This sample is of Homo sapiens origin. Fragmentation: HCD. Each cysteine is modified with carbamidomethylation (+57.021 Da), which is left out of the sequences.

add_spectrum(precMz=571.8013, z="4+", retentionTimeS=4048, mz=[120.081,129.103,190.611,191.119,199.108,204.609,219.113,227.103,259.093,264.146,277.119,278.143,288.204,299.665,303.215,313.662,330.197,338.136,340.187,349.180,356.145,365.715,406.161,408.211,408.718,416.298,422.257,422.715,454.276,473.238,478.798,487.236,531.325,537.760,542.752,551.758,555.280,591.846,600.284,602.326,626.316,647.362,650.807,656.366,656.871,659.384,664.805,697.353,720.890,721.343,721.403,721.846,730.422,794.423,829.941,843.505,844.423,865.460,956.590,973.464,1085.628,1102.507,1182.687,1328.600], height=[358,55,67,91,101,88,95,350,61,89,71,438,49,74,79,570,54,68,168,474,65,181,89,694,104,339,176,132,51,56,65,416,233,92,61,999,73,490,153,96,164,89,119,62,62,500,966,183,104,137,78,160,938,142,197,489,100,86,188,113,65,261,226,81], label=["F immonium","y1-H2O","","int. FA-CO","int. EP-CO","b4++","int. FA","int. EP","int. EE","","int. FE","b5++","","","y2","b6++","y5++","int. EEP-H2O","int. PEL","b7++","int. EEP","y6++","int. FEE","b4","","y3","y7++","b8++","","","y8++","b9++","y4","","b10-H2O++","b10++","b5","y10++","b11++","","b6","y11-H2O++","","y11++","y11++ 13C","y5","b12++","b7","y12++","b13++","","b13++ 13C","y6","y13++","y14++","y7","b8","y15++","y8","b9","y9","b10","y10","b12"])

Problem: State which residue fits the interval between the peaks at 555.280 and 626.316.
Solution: Gap: 71.036 | Match: alanine (A) | Residue mass: 71.037

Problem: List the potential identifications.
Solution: RGGHFAAFEEPELLAQDIRK [99%]

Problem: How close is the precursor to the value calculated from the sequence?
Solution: The m/z calculates to 571.8013, so the error is 0.0 ppm.

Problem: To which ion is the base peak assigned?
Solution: Ion: b10++. m/z: 551.758. Corresponds to the first 10 residues (RGGHFAAFEE), charge 2+.